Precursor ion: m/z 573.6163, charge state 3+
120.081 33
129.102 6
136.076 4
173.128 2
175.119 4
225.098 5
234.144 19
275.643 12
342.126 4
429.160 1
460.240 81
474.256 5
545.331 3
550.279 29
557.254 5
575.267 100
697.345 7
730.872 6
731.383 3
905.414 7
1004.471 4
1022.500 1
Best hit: EEFVRDFVFPMFR 90%
Modified residues: none | Monoisotopic mass: 1717.8286 Da | Mass error: -0.9 ppm | Protein match: Argininosuccinate synthase (argG, P59604) | Position in protein: 67-79 | Precursor neutral mass: 1717.827 Da
Matched peaks: 175.119 y1, 550.279 y4, 275.643 y4²⁺, 697.345 y5, 730.872 y11²⁺, 1022.500 b8, 905.414 b7-H2O, 1004.471 b8-H2O, 120.081 imm. F

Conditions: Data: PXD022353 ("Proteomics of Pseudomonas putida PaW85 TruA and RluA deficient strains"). The sample was sourced from Pseudomonas putida KT2440. Sample details: strain: PaW85 (KT2440 isogenic); material: whole cells; genotype: wild type; medium: M9 glucose + casamino acids; time: mid-log phase. Enzyme: trypsin. Data acquired on LTQ Orbitrap XL.